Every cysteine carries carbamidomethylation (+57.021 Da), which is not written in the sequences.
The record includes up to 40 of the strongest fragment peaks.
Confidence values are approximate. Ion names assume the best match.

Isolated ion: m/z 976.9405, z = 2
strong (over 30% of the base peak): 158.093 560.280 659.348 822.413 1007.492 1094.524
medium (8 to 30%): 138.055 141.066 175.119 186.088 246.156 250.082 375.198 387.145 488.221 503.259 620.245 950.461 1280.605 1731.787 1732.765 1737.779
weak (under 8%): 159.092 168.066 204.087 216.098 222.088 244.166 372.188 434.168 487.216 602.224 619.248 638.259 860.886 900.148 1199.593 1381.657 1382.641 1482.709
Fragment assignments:
1280.605 → y11
1737.779 → y16
216.098 → b2 +TN
860.886 → y16-NH3++
159.092 → immonium W
Ranking:
#1 TNPSGSESEVQSGCISWK (uncertain)

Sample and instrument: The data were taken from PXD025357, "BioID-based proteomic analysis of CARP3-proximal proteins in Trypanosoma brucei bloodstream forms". Origin (species): Trypanosoma brucei. Experimental condition: material: cells; time: bloodstream form. Proteolytic enzyme: trypsin. The spectra were recorded on Q Exactive. Fragment peaks have been charge-reduced to 1+ wherever their charge could be determined.